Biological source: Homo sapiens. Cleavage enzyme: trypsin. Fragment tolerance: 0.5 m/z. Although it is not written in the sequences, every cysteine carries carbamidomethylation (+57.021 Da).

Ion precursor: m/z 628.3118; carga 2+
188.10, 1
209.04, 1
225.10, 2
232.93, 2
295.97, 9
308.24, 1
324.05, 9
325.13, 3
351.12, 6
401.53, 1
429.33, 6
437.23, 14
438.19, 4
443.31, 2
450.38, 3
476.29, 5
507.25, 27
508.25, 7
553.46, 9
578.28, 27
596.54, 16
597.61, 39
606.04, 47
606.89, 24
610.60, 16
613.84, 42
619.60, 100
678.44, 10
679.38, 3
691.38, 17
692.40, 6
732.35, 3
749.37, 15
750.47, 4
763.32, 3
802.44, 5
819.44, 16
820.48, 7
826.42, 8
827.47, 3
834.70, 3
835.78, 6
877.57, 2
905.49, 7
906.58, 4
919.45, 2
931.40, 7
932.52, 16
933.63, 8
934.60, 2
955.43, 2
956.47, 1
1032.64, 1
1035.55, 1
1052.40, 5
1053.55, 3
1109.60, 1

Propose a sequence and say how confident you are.
CYLQLAGVM(+15.99)GK (confidence 99%)

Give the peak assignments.
295.97 a(2); 324.05 b(2); 351.12 y(3); 437.23 b(3); 438.19 b(3) isotope; 450.38 y(4); 507.25 y(5); 508.25 y(5) isotope; 578.28 y(6); 619.60 precursor-H2O++; 678.44 b(5); 679.38 b(5) isotope; 691.38 y(7); 692.40 y(7) isotope; 732.35 b(6)-NH3; 749.37 b(6); 750.47 b(6) isotope; 802.44 y(8)-NH3; 819.44 y(8); 820.48 y(8) isotope; 905.49 b(8); 906.58 b(8) isotope; 932.52 y(9); 933.63 y(9) isotope; 1052.40 b(9); 1053.55 b(9) isotope; 1109.60 b(10)

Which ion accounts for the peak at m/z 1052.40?
That peak, m/z 1052.40, is b(9): the first 9 residues (CYLQLAGVM), charge 1+.

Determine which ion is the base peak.
That's precursor-H2O++ at m/z 619.60, in other words the whole peptide after loss of water.

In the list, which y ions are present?
y3, y4, y5, y6, y7, y8 and y9.